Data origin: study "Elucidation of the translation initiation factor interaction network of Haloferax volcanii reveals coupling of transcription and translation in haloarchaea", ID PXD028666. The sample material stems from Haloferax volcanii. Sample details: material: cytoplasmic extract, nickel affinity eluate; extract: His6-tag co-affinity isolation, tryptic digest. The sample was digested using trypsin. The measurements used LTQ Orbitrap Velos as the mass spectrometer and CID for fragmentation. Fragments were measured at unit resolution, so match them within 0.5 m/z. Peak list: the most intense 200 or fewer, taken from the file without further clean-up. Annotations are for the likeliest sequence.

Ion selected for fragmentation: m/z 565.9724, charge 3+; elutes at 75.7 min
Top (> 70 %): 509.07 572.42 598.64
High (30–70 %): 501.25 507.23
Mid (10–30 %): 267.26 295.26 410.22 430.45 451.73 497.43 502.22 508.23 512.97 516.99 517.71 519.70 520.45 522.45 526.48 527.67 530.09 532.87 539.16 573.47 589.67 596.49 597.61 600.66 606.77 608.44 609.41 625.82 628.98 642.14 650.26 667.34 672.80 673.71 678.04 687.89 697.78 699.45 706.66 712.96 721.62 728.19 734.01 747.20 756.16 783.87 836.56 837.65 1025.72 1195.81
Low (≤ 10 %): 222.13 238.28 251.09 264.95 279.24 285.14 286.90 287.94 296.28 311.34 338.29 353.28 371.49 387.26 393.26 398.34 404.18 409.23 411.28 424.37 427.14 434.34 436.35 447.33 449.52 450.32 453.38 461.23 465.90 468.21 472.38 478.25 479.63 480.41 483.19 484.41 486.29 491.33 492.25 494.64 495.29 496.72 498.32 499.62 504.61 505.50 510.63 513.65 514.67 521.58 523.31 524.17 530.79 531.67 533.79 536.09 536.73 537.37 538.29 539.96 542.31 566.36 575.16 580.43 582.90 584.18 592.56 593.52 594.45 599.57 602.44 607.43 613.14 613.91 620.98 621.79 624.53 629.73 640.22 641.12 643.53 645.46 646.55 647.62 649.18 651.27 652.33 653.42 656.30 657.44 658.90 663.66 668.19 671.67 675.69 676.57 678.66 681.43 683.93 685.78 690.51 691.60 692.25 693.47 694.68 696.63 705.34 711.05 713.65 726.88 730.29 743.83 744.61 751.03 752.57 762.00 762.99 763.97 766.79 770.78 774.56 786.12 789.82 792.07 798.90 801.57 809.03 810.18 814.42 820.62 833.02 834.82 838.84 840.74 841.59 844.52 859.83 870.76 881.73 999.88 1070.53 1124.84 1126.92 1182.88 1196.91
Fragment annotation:
267.26  b3-H2O
398.34  b4
497.43  b5
498.32  b5 isotope
501.25  y4
502.22  y4 isotope
572.42  y5
573.47  y5 isotope
596.49  b6
598.64  b13^2
600.66  y12^2
650.26  y13^2
706.66  y14^2
756.16  y15^2
1025.72  b11
1195.81  b13
1196.91  b13 isotope
Suggested sequence: NAVLVVAADDGVAPQTR
How sure: 0.99
Other candidates: nothing close
Mods: none
Monoisotopic mass: 1694.8951 Da
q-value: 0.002
Precursor neutral mass: 1694.895 Da